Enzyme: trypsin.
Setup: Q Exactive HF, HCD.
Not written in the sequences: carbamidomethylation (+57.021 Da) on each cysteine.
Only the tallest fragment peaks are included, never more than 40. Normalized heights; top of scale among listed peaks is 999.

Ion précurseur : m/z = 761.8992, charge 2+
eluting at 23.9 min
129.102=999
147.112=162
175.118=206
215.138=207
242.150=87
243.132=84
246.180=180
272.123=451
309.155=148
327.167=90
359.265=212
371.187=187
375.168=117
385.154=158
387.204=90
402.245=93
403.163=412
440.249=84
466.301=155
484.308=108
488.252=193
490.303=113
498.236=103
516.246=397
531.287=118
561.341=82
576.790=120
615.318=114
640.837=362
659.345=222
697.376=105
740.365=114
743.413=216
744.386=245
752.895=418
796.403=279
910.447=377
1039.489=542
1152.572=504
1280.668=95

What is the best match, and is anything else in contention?
ELKLENHQENLR [99%]

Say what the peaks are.
175.118 y1, 215.138 a2, 243.132 b2, 402.245 y3, 466.301 b4-H2O, 484.308 b4, 488.252 b8-NH3^2, 531.287 y4, 576.790 y9^2, 640.837 y10^2, 659.345 y5, 697.376 y11^2, 752.895 p-H2O^2, 796.403 y6, 910.447 y7, 1039.489 y8, 1152.572 y9, 1280.668 y10

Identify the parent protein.
Cell growth-regulating nucleolar protein (Lyar, Q08288), residues 202 to 213.

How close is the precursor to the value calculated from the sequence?
m/z calculated: 761.9023. Resulting error: -4.0 ppm.

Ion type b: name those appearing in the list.
b2 and b4.